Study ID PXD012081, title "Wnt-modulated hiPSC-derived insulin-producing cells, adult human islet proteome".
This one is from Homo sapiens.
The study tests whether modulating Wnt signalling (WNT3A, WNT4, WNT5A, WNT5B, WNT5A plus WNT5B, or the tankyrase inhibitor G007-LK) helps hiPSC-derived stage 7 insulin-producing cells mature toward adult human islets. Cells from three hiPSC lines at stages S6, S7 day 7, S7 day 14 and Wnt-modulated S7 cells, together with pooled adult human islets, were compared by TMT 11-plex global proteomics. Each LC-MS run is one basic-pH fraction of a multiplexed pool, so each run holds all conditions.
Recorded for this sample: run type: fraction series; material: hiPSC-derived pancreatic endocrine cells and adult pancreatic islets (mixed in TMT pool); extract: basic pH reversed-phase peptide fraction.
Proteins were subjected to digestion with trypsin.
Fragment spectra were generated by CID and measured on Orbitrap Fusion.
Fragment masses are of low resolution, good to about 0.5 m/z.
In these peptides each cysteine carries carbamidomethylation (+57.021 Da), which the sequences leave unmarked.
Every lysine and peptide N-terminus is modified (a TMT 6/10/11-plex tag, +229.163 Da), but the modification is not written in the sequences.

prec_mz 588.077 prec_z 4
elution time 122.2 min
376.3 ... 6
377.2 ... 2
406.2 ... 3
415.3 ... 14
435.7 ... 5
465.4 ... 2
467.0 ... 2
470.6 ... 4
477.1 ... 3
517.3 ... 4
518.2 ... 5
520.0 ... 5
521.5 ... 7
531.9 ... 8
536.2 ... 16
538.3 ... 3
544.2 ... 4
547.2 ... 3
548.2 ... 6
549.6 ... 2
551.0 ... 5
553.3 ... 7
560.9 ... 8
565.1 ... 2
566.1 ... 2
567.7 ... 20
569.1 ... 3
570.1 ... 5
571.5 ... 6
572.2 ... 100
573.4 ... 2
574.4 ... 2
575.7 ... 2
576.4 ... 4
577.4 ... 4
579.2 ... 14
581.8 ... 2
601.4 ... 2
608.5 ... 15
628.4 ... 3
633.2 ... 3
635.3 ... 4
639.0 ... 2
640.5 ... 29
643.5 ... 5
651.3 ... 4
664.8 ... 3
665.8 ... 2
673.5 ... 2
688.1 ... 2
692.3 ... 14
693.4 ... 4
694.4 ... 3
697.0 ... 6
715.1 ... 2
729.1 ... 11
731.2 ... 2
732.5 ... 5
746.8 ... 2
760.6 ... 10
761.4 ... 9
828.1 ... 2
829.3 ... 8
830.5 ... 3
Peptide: LKGEM[Oxidation]MDLQHGSLFLR [0.85] or LKGEMM[Oxidation]DLQHGSLFLR [0.10]
Mods: oxidation on M5
Chemical formula: C98[13C]8H175N25[15N]2O28S2
Monoisotopic mass: 2348.2750 Da
Cleavages seen: 5 of 15
From protein: L-lactate dehydrogenase A chain (LDHA, P00338)
Protein positions: 58-73
Measured neutral mass: 2348.279 Da
Order not shown by the fragments: L1-D7, L8-Q9, L13-R16
Ion assignments under the best match:
  415.3 y7++
  536.2 y9++
  548.2 y4
  572.2 b11+++
  635.3 y5
  640.5 b7++
  692.3 y6
  693.4 y6 isotope
  760.6 b9++
  829.3 y7
  830.5 y7 isotope